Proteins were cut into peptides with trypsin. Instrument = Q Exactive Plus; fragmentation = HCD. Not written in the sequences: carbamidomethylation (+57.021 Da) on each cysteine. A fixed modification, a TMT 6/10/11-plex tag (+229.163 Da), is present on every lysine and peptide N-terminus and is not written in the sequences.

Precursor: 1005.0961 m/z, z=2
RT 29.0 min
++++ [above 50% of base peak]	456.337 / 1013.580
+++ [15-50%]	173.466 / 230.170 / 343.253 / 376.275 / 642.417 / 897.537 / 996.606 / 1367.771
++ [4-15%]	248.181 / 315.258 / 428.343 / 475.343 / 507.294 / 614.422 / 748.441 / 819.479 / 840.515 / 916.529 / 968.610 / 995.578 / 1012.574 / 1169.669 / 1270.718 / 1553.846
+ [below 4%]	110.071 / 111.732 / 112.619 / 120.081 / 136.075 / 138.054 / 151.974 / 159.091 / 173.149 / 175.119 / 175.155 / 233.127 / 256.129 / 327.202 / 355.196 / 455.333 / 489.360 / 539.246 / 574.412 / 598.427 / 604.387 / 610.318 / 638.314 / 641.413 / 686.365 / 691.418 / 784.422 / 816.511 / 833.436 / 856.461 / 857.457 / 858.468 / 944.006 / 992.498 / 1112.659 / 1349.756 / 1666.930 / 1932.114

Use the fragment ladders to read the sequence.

A neutral mass of 2008.178 Da follows from the precursor at m/z 1005.0961 with charge 2+.

y series (read from the C-terminus; start 19.018, water plus a proton):
y1 376.275: +357.257 = K(+229.16)
y2 475.343: +99.068 = V
y3 604.387: +129.044 = perhaps E
y4 691.418: +87.031 = S
y5 748.441: +57.023 = G
y6 819.479: +71.038 = A
y7 916.529: +97.050 = P
y8 1013.580: +97.051 = P
y9 1112.659: +99.079 = V
y10 1169.669: +57.010 = G
y11 1270.718: +101.049 = T
y12 1367.771: +97.053 = P
y13 1553.846: +186.075 = W
y14 1666.930: +113.084 = L/I
Last y ion to whole peptide (MH+): 342.25 = L/I with the terminal +229.16

b ladder from the N-terminus, baseline proton = 1.007:
b1 343.253: +342.246 = L/I with the terminal +229.16
b2 456.337: +113.084 = L/I
b3 642.417: +186.080 = W
b5 840.515: +198.098 = a gap that could be P + T
b6 897.537: +57.022 = G
b7 996.606: +99.069 = V

That gives LLWPTGVPPAGS[129.044 Da]VK; these steps do not settle the rest. I and L are not distinguished.

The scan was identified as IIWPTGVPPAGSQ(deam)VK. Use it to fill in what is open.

129.044 Da is Q(deam), whose residues add up to 129.043.
Total: 2008.176 Da calculated, 2008.178 Da from the precursor.

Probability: 0.99
Fragment ions: 1013.580 -> y8; 456.337 -> b2; 642.417 -> b3; 1367.771 -> y12; 996.606 -> b7; 343.253 -> b1; 230.170 -> intact tag; 897.537 -> b6; 376.275 -> y1; 507.294 -> y8++; 916.529 -> y7; 614.422 -> a3; 315.258 -> a1; 968.610 -> a7; 475.343 -> y2; 748.441 -> y5; 1553.846 -> y13; 1169.669 -> y10; 995.578 -> y8-H2O; 428.343 -> a2; 840.515 -> b5; 1270.718 -> y11; 819.479 -> y6; 539.246 -> int. PPAGSQ(deam); 1112.659 -> y9; 604.387 -> y3; 1349.756 -> y12-H2O; 691.418 -> y4; 355.196 -> int. PTGV; 159.091 -> immonium W; 256.129 -> int. PTG; 1666.930 -> y14